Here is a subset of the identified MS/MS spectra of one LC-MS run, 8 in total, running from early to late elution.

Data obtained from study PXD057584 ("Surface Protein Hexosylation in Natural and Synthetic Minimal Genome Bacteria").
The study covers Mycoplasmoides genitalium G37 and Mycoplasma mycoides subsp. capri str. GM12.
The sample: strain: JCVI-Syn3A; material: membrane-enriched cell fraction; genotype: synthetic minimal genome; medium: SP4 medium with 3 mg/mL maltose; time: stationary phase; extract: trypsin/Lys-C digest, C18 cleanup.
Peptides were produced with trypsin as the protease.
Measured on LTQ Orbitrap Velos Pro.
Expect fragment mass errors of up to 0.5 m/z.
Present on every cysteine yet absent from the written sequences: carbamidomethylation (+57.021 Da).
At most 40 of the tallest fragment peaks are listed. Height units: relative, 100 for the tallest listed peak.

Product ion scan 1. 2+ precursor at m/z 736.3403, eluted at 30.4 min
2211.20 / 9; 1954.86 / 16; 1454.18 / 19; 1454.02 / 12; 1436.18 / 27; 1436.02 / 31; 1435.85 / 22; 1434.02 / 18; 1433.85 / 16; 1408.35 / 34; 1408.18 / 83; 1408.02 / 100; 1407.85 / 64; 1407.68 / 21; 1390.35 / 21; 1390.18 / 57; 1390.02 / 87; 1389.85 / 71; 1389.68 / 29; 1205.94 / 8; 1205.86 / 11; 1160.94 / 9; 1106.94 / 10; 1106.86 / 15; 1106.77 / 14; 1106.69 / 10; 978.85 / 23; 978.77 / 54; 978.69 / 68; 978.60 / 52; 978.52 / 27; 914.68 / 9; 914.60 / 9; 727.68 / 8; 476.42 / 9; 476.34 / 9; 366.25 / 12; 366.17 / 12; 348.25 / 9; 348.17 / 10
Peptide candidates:
* EHVKPEEAEEM[+15.9949]K (90%)
Observed mass: 1470.666 Da; Order taken from the database: E1-H2, P5-K12
Peak annotations:
2211.20 / 9 ?; 1954.86 / 16 ?; 1454.18 / 19 ?; 1454.02 / 12 ?; 1436.18 / 27 ?; 1436.02 / 31 ?; 1435.85 / 22 ?; 1434.02 / 18 ?; 1433.85 / 16 ?; 1408.35 / 34 ?; 1408.18 / 83 ?; 1408.02 / 100 ?; 1407.85 / 64 ?; 1407.68 / 21 ?; 1390.35 / 21 ?; 1390.18 / 57 ?; 1390.02 / 87 ?; 1389.85 / 71 ?; 1389.68 / 29 ?; 1205.94 / 8 ?; 1205.86 / 11 y(10); 1160.94 / 9 b(10)-H2O; 1106.94 / 10 ?; 1106.86 / 15 y(9); 1106.77 / 14 ?; 1106.69 / 10 ?; 978.85 / 23 ?; 978.77 / 54 ?; 978.69 / 68 y(8); 978.60 / 52 ?; 978.52 / 27 ?; 914.68 / 9 ?; 914.60 / 9 ?; 727.68 / 8 parent-H2O++; 476.42 / 9 ?; 476.34 / 9 b(4)-H2O; 366.25 / 12 b(3); 366.17 / 12 ?; 348.25 / 9 ?; 348.17 / 10 b(3)-H2O

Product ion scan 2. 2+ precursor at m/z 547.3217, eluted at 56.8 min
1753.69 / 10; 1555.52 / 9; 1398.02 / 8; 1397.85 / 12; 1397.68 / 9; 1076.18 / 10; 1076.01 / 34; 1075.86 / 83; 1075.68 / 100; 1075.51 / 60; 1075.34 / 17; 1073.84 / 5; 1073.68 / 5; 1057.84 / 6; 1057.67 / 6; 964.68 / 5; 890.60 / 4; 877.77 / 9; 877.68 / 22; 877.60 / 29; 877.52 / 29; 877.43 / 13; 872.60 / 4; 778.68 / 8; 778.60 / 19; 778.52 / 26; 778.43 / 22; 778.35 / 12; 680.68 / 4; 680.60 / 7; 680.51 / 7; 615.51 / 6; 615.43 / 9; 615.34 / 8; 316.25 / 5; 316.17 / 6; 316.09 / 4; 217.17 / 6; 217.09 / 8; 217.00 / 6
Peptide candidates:
* EGNIHLIIGK (90%)
Observed mass: 1092.629 Da; Order taken from the database: G2-I4, H5-K10
Peak annotations:
1753.69 / 10 ?; 1555.52 / 9 ?; 1398.02 / 8 ?; 1397.85 / 12 ?; 1397.68 / 9 ?; 1076.18 / 10 ?; 1076.01 / 34 ?; 1075.86 / 83 ?; 1075.68 / 100 ?; 1075.51 / 60 ?; 1075.34 / 17 ?; 1073.84 / 5 ?; 1073.68 / 5 ?; 1057.84 / 6 ?; 1057.67 / 6 ?; 964.68 / 5 y(9); 890.60 / 4 ?; 877.77 / 9 ?; 877.68 / 22 ?; 877.60 / 29 ?; 877.52 / 29 ?; 877.43 / 13 ?; 872.60 / 4 b(8)-H2O; 778.68 / 8 ?; 778.60 / 19 ?; 778.52 / 26 ?; 778.43 / 22 ?; 778.35 / 12 ?; 680.68 / 4 ?; 680.60 / 7 y(6); 680.51 / 7 ?; 615.51 / 6 ?; 615.43 / 9 ?; 615.34 / 8 ?; 316.25 / 5 ?; 316.17 / 6 ?; 316.09 / 4 ?; 217.17 / 6 ?; 217.09 / 8 ?; 217.00 / 6 ?

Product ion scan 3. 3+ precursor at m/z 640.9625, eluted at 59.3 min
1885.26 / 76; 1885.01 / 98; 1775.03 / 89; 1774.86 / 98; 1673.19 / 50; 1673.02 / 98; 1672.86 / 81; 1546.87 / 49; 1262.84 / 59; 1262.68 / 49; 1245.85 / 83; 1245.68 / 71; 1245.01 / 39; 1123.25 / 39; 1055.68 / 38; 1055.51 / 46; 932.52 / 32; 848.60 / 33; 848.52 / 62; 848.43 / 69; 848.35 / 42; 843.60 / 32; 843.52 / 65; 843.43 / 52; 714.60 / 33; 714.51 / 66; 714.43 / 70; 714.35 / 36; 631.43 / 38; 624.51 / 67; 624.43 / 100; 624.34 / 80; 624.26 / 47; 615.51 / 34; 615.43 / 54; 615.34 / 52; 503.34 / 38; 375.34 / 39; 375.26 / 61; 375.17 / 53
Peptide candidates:
* TEGDVIVESETEEQPMK (90%)
Observed mass: 1919.866 Da; Order taken from the database: T1-I6, S9-E13, P15-M16
Peak annotations:
1885.26 / 76 ?; 1885.01 / 98 ?; 1775.03 / 89 ?; 1774.86 / 98 b(16); 1673.19 / 50 ?; 1673.02 / 98 ?; 1672.86 / 81 ?; 1546.87 / 49 b(14); 1262.84 / 59 ?; 1262.68 / 49 ?; 1245.85 / 83 ?; 1245.68 / 71 ?; 1245.01 / 39 ?; 1123.25 / 39 ?; 1055.68 / 38 ?; 1055.51 / 46 ?; 932.52 / 32 ?; 848.60 / 33 ?; 848.52 / 62 ?; 848.43 / 69 ?; 848.35 / 42 ?; 843.60 / 32 ?; 843.52 / 65 b(8); 843.43 / 52 ?; 714.60 / 33 ?; 714.51 / 66 ?; 714.43 / 70 b(7); 714.35 / 36 ?; 631.43 / 38 ?; 624.51 / 67 ?; 624.43 / 100 ?; 624.34 / 80 ?; 624.26 / 47 ?; 615.51 / 34 ?; 615.43 / 54 b(6); 615.34 / 52 ?; 503.34 / 38 y(4); 375.34 / 39 ?; 375.26 / 61 y(3); 375.17 / 53 ?

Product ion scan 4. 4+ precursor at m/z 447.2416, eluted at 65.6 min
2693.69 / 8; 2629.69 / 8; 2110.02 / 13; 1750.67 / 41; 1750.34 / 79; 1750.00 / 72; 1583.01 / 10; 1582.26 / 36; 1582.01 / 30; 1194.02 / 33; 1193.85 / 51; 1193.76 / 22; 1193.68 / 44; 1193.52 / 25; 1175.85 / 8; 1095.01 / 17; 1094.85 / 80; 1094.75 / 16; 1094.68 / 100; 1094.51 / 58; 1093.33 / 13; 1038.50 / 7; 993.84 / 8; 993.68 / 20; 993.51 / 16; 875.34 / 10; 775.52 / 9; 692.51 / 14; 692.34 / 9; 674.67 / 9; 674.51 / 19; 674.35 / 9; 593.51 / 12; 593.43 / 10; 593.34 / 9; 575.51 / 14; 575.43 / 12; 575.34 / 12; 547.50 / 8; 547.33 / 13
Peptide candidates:
* ERPPIVTIMGHVDHGK (90%)
Observed mass: 1784.937 Da; Order taken from the database: E1-I5, V6-T7, I8-K16
Peak annotations:
2693.69 / 8 ?; 2629.69 / 8 ?; 2110.02 / 13 ?; 1750.67 / 41 ?; 1750.34 / 79 ?; 1750.00 / 72 ?; 1583.01 / 10 ?; 1582.26 / 36 ?; 1582.01 / 30 ?; 1194.02 / 33 ?; 1193.85 / 51 y(11); 1193.76 / 22 ?; 1193.68 / 44 ?; 1193.52 / 25 ?; 1175.85 / 8 ?; 1095.01 / 17 ?; 1094.85 / 80 ?; 1094.75 / 16 ?; 1094.68 / 100 ?; 1094.51 / 58 y(10) or b(10); 1093.33 / 13 ?; 1038.50 / 7 ?; 993.84 / 8 ?; 993.68 / 20 y(9); 993.51 / 16 ?; 875.34 / 10 ?; 775.52 / 9 b(7)-H2O; 692.51 / 14 ?; 692.34 / 9 y(6) or b(6); 674.67 / 9 ?; 674.51 / 19 ?; 674.35 / 9 y(6)-H2O or b(6)-H2O; 593.51 / 12 b(5); 593.43 / 10 ?; 593.34 / 9 ?; 575.51 / 14 b(5)-H2O; 575.43 / 12 ?; 575.34 / 12 ?; 547.50 / 8 ?; 547.33 / 13 ?

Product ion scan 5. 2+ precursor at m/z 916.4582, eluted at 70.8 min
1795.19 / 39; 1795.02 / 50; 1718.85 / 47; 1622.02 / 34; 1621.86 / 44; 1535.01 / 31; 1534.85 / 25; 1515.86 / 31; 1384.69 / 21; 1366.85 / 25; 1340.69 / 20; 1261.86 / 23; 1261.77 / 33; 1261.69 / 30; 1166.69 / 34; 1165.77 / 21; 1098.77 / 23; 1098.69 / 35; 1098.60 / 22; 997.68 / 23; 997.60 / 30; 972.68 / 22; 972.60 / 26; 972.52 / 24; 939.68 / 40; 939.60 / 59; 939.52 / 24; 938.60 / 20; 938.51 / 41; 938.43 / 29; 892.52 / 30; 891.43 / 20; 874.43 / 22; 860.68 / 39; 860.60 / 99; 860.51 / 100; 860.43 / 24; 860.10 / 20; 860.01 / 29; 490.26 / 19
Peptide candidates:
* IPSCIYTHPEVSMIGK (99%)
Observed mass: 1830.902 Da; Order taken from the database: C4-I5, P9-S12, I14-K16
Peak annotations:
1795.19 / 39 ?; 1795.02 / 50 ?; 1718.85 / 47 y(15); 1622.02 / 34 ?; 1621.86 / 44 y(14); 1535.01 / 31 y(13); 1534.85 / 25 ?; 1515.86 / 31 b(13); 1384.69 / 21 b(12); 1366.85 / 25 b(12)-H2O; 1340.69 / 20 ?; 1261.86 / 23 ?; 1261.77 / 33 y(11); 1261.69 / 30 ?; 1166.69 / 34 ?; 1165.77 / 21 ?; 1098.77 / 23 ?; 1098.69 / 35 y(10); 1098.60 / 22 ?; 997.68 / 23 ?; 997.60 / 30 y(9); 972.68 / 22 ?; 972.60 / 26 b(8); 972.52 / 24 ?; 939.68 / 40 ?; 939.60 / 59 ?; 939.52 / 24 ?; 938.60 / 20 ?; 938.51 / 41 ?; 938.43 / 29 ?; 892.52 / 30 ?; 891.43 / 20 ?; 874.43 / 22 ?; 860.68 / 39 ?; 860.60 / 99 ?; 860.51 / 100 y(8); 860.43 / 24 ?; 860.10 / 20 ?; 860.01 / 29 y(15)++; 490.26 / 19 ?

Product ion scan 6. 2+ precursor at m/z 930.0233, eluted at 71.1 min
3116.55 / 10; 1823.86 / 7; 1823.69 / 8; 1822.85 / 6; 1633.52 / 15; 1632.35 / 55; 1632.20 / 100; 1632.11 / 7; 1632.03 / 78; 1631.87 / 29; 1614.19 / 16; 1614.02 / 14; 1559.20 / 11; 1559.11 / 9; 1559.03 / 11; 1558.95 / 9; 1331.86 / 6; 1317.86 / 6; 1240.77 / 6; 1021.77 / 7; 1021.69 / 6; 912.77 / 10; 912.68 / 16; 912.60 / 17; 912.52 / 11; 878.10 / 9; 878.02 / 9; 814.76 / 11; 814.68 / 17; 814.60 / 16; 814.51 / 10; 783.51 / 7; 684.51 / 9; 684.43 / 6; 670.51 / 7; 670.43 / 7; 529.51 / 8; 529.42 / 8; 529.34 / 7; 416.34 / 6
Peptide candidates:
* NIPEGTLLHNVELKPGK (90%)
Observed mass: 1858.032 Da; Order taken from the database: N1-I2, P3-L8, H9-E12, L13-K14, P15-K17
Peak annotations:
3116.55 / 10 ?; 1823.86 / 7 ?; 1823.69 / 8 ?; 1822.85 / 6 ?; 1633.52 / 15 ?; 1632.35 / 55 ?; 1632.20 / 100 y(15); 1632.11 / 7 ?; 1632.03 / 78 ?; 1631.87 / 29 ?; 1614.19 / 16 y(15)-H2O; 1614.02 / 14 ?; 1559.20 / 11 b(14); 1559.11 / 9 ?; 1559.03 / 11 ?; 1558.95 / 9 ?; 1331.86 / 6 y(12)-NH3; 1317.86 / 6 b(12); 1240.77 / 6 ?; 1021.77 / 7 y(9); 1021.69 / 6 ?; 912.77 / 10 ?; 912.68 / 16 ?; 912.60 / 17 ?; 912.52 / 11 ?; 878.10 / 9 ?; 878.02 / 9 ?; 814.76 / 11 ?; 814.68 / 17 ?; 814.60 / 16 ?; 814.51 / 10 ?; 783.51 / 7 ?; 684.51 / 9 ?; 684.43 / 6 ?; 670.51 / 7 ?; 670.43 / 7 ?; 529.51 / 8 ?; 529.42 / 8 ?; 529.34 / 7 ?; 416.34 / 6 ?

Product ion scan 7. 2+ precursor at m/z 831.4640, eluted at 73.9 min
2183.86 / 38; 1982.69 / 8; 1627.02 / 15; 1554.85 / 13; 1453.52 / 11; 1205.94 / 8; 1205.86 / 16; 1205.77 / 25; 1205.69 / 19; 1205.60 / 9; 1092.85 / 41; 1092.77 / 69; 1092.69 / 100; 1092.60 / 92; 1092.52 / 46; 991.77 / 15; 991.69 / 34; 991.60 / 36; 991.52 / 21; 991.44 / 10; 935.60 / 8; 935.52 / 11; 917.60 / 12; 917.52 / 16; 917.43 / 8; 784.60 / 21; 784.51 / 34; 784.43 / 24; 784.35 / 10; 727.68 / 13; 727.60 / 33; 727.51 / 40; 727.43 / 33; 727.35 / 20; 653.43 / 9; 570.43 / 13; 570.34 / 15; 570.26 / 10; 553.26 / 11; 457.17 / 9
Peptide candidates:
* ITNQITYTPLATVAR (90%)
Observed mass: 1660.913 Da; Order taken from the database: I1-Q4, Y7-T8, P9-R15
Peak annotations:
2183.86 / 38 ?; 1982.69 / 8 ?; 1627.02 / 15 ?; 1554.85 / 13 ?; 1453.52 / 11 ?; 1205.94 / 8 ?; 1205.86 / 16 ?; 1205.77 / 25 y(11); 1205.69 / 19 ?; 1205.60 / 9 ?; 1092.85 / 41 ?; 1092.77 / 69 ?; 1092.69 / 100 y(10); 1092.60 / 92 ?; 1092.52 / 46 ?; 991.77 / 15 ?; 991.69 / 34 ?; 991.60 / 36 y(9); 991.52 / 21 ?; 991.44 / 10 ?; 935.60 / 8 ?; 935.52 / 11 b(8); 917.60 / 12 ?; 917.52 / 16 b(8)-H2O; 917.43 / 8 ?; 784.60 / 21 ?; 784.51 / 34 ?; 784.43 / 24 ?; 784.35 / 10 ?; 727.68 / 13 ?; 727.60 / 33 ?; 727.51 / 40 y(7); 727.43 / 33 ?; 727.35 / 20 ?; 653.43 / 9 b(6)-H2O; 570.43 / 13 ?; 570.34 / 15 b(5); 570.26 / 10 ?; 553.26 / 11 b(5)-NH3; 457.17 / 9 b(4)

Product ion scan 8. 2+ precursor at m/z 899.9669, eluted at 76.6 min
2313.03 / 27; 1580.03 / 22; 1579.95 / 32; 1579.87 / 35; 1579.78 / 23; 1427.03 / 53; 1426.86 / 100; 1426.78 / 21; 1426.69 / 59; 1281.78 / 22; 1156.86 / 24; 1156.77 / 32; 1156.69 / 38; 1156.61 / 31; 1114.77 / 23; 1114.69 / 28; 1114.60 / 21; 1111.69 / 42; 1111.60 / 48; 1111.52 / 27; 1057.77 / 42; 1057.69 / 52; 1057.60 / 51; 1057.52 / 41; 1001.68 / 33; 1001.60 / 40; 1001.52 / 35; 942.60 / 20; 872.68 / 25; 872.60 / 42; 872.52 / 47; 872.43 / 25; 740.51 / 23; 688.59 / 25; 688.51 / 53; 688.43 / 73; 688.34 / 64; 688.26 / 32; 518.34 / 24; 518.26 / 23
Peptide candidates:
* SGIDPSQIEAIGITNQR (90%)
Observed mass: 1797.919 Da; Order taken from the database: S1-D4, P5-Q7, A10-I11, G12-I13, T14-R17
Peak annotations:
2313.03 / 27 ?; 1580.03 / 22 ?; 1579.95 / 32 ?; 1579.87 / 35 ?; 1579.78 / 23 ?; 1427.03 / 53 ?; 1426.86 / 100 y(13); 1426.78 / 21 ?; 1426.69 / 59 ?; 1281.78 / 22 b(13); 1156.86 / 24 ?; 1156.77 / 32 ?; 1156.69 / 38 ?; 1156.61 / 31 ?; 1114.77 / 23 ?; 1114.69 / 28 y(10); 1114.60 / 21 ?; 1111.69 / 42 ?; 1111.60 / 48 b(11); 1111.52 / 27 ?; 1057.77 / 42 ?; 1057.69 / 52 ?; 1057.60 / 51 ?; 1057.52 / 41 ?; 1001.68 / 33 ?; 1001.60 / 40 y(9); 1001.52 / 35 ?; 942.60 / 20 ?; 872.68 / 25 ?; 872.60 / 42 ?; 872.52 / 47 y(8); 872.43 / 25 ?; 740.51 / 23 ?; 688.59 / 25 ?; 688.51 / 53 ?; 688.43 / 73 y(6); 688.34 / 64 ?; 688.26 / 32 ?; 518.34 / 24 y(4); 518.26 / 23 ?